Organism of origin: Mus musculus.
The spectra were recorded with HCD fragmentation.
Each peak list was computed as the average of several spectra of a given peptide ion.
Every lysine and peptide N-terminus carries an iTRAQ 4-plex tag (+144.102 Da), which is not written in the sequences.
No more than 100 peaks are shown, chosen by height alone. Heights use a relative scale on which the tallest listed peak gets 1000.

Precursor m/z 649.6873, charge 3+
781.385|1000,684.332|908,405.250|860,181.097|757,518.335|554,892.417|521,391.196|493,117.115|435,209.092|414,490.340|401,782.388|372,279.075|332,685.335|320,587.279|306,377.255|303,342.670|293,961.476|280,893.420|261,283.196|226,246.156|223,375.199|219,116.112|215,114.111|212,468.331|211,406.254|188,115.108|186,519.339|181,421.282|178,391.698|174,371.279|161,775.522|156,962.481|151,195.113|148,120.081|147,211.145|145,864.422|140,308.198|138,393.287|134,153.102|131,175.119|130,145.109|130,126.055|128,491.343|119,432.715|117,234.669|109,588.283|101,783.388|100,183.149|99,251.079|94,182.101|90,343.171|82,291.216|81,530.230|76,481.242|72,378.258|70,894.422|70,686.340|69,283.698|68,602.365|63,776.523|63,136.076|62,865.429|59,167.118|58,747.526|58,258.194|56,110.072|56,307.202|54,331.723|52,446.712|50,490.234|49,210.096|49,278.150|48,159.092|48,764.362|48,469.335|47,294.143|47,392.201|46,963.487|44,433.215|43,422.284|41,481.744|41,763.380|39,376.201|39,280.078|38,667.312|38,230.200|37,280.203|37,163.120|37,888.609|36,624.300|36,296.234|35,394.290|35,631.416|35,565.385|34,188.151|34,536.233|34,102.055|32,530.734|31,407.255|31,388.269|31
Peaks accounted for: immonium E 102.055, reporter 114.111, reporter 115.108, reporter 116.112, reporter 117.115, intact tag 145.109, internal PP-CO 167.118, y1 175.119, internal LP-CO 183.149, internal PP 195.113, internal LP 211.145, a1 230.200, y2 246.156, internal PT(ph)-CO 251.079, b1 258.194, internal PT(ph) 279.075, internal PT(ph) 13C 280.078, y5++ 294.143, internal LPP 308.198, y6++ 342.670, y6++ 13C 343.171, b2 371.279, y3 375.199, y3 13C 376.201, y7++ 391.196, y7++ 13C 391.698, y7++ 13C2 392.201, internal LPPP 405.250, internal LPPP 13C 406.254, internal LPPP 13C2 407.255, internal PPLI 421.282, internal PPLI 13C 422.284, y8-H3PO4++ 432.715, y8-H3PO4++ 13C 433.215, b3 468.331, b3 13C 469.335, y9-H3PO4++ 481.242, y9-H3PO4++ 13C 481.744, internal PPPLI 518.335, internal PPPLI 13C 519.339, y9++ 530.230, y9++ 13C 530.734, internal PPPDE 536.233, b4 565.385, y5 587.279, y5 13C 588.283, y6-NH3 667.312, y6 684.332, y6 13C 685.335, y6 13C2 686.340, a6 747.526, y7-H2O 763.380, y7-NH3 764.362, b6 775.522, b6 13C 776.523, y7 781.385, y7 13C 782.388, y7 13C2 783.388, y8-H3PO4 864.422, y8-H3PO4 13C 865.429, b7 888.609, y9-H3PO4 961.476, y9-H3PO4 13C 962.481, y9-H3PO4 13C2 963.487
Possible identities:
  ILPPPLIPT(ph)PPPDEAR | firm
Protein match: Sorting nexin-15 (Snx15, Q91WE1)
Location: 140-155